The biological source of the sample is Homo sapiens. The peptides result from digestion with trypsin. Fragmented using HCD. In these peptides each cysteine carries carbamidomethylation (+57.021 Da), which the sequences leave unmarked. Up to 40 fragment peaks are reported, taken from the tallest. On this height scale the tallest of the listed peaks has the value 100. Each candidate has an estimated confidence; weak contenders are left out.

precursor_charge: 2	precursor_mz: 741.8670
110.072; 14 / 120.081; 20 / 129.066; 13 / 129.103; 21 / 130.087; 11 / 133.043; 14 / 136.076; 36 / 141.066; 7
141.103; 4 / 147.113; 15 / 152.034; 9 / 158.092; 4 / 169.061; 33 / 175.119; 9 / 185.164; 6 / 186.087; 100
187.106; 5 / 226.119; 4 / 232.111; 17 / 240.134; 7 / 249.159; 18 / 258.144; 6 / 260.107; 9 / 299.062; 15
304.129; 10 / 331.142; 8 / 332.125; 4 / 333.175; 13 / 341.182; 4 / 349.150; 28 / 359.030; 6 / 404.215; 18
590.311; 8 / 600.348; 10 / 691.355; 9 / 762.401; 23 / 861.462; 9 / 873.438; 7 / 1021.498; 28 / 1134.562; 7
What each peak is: 186.087 (b2) | 136.076 (Imm-Y) | 169.061 (b2-17) | 1021.498 (y10) | 349.150 (b3) | 762.401 (y8) | 129.103 (y1-18) | 404.215 (y4) | 232.111 (int CV-28) | 147.113 (y1) | 133.043 (Imm-C(cam)) | 129.066 (int AG) | 333.175 (y3) | 130.087 (y1-17) | 691.355 (y7) | 861.462 (y9) | 260.107 (int CV) | 590.311 (y6) | 331.142 (b3-18) | 1134.562 (y11) | 258.144 (y2-18) | 187.106 (int SV) | 158.092 (a2) | 332.125 (b3-17)
Ranking:
- GQYICVATSVAGEK - very high
Modifications: only the fixed ones
Chemical formula: C63H103N17O22S
Theoretical neutral mass: 1481.7184 Da
Precursor mass error: +0.7 ppm
Explained intensity: 75%
From protein: Hemicentin-1 (HMCN1, Q96RW7)
Protein positions: 1708-1721
Protein's organism: Homo sapiens
Observed mass: 1481.719 Da
Order taken from the database: G1-Q2, S9-V10, G12-E13